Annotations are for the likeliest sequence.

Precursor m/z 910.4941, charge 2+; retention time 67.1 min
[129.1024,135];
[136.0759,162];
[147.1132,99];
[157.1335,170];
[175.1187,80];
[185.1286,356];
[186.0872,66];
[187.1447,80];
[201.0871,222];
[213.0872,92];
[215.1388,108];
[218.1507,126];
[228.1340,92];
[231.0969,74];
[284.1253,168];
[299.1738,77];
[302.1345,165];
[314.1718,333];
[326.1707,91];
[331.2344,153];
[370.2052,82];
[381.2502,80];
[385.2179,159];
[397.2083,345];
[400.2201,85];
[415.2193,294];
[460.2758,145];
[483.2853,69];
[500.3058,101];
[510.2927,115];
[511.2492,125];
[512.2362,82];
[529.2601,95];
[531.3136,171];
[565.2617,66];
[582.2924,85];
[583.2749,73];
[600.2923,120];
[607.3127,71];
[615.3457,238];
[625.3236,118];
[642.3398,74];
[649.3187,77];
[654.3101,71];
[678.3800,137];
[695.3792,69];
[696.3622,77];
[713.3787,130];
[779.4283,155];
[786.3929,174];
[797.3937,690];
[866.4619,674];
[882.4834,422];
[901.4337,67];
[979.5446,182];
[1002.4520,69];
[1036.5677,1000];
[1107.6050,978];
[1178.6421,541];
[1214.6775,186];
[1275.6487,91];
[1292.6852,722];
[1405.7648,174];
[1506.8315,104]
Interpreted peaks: 129.10 -> y1-H2O+ | 147.11 -> y1+ | 157.13 -> a2+ | 185.13 -> b2+ | 186.09 -> internal NA | 187.14 -> internal TL-CO | 201.09 -> internal AE | 213.09 -> internal ET-H2O | 215.14 -> internal TL | 218.15 -> y2+ | 228.13 -> internal LN | 231.10 -> internal ET | 284.13 -> internal AET-H2O | 299.17 -> internal LNA | 302.13 -> internal AET | 314.17 -> b3+ | 331.23 -> y3+ | 397.21 -> b4-H2O+ | 400.22 -> internal TLNA | 415.22 -> b4+ | 460.28 -> y4+ | 510.29 -> b5-H2O+ | 531.31 -> y5+ | 625.32 -> b6-NH3+ | 642.34 -> b6+ | 678.38 -> y6+ | 695.38 -> b7-H2O+ | 696.36 -> b7-NH3+ | 713.38 -> b7+ | 779.43 -> y7+ | 866.46 -> y8+ | 979.54 -> y9+ | 1036.57 -> y10+ | 1107.61 -> y11+ | 1178.64 -> y12+ | 1275.65 -> y13-NH3+ | 1292.69 -> y13+ | 1405.76 -> y14+ | 1506.83 -> y15+
Peptide: IAETLNAAGISTFAELAK
Confidence: 0.99
PTMs: none
Intensity explained: 72%
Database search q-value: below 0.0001
Residues whose order the peaks leave open: I1-A2

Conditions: Sample from Maribacter sp. MAR_2009_72. Conditions of this sample: strain: MAR_2009_72 (DSM 29384); material: cells; medium: HaHa_100V with 0.3 g/L casamino acids; treatment: galactose; dose: 2 g/L; time: harvest at OD600 0.25. Protease for the digest: trypsin. Mass spectrometer Q Exactive HF, fragmentation HCD.